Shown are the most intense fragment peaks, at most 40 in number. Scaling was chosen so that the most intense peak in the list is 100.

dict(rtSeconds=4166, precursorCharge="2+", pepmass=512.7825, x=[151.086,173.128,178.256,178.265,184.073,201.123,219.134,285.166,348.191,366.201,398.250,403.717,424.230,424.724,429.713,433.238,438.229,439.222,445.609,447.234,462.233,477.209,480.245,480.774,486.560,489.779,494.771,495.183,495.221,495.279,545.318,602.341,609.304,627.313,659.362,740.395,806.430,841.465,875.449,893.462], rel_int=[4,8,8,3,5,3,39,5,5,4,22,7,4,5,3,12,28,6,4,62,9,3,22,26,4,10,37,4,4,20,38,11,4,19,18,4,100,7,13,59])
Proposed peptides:
  RQLFGGFSI	99%
Formula: C48H73N13O12
Mass error: +0.3 ppm
Share of listed intensity explained: 72%
Backbone bonds with an ion: 7 of 8
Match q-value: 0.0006
Order not shown by the fragments: R1-Q2
Assignments:
mz,ion
806.430,b7
447.234,b8++
893.462,b8
219.134,y2
545.318,b4
438.229,b8-H2O++
398.250,b3
480.245,y5
627.313,y6
659.362,b6
875.449,b8-H2O
602.341,b5
462.233,y5-H2O
403.717,b7++
348.191,y3-H2O
285.166,b2
740.395,y7
366.201,y3
609.304,y6-H2O
201.123,y2-H2O

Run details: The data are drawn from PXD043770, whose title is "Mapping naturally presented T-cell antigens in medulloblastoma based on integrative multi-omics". Taxonomy: Homo sapiens. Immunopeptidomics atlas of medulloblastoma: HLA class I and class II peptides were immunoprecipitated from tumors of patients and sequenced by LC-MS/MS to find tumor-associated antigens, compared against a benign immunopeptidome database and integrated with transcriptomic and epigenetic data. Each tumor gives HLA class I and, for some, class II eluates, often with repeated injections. Experimental condition: material: brain tumor tissue; clinical group: medulloblastoma; extract: HLA class I immunoprecipitation (W6/32). Enzyme: none (no digestion step). The fragmentation method was CID, and the measurements were made on Orbitrap Fusion Lumos.